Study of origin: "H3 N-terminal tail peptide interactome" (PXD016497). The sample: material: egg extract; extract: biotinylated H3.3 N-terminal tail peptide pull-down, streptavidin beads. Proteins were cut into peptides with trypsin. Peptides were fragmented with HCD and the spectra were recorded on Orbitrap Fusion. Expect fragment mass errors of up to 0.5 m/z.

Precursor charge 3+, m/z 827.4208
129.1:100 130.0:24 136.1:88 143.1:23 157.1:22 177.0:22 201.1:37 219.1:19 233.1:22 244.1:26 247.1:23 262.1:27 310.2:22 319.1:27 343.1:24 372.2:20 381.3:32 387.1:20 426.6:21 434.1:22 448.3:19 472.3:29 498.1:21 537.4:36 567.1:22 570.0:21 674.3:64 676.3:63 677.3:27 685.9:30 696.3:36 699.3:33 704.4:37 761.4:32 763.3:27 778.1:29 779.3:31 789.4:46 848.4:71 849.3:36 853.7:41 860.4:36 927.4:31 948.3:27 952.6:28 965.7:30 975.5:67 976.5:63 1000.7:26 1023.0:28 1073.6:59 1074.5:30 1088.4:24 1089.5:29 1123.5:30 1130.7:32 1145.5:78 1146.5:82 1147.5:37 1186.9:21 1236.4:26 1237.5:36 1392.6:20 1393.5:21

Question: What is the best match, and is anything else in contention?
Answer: GVGEKPATEFGYVGIDAILEQMR
Confidence in the match: 99%
Runners-up: none

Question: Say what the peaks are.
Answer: 434.1: y(3), 676.3: y(5), 789.4: y(6), 860.4: y(7), 975.5: y(8), 1145.5: y(10), 704.4: y(12)^2, 157.1: b(2), 343.1: b(4), 1073.6: b(11), 537.4: b(11)^2, 1392.6: b(14), 129.1: a(2), 1088.4: y(9) or b(21)^2, 136.1: imm Y, 677.3: y(5) 13C, 1074.5: b(11) 13C, 1393.5: b(14) 13C

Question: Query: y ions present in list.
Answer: y3, y5, y6, y7, y8, y10 and y12.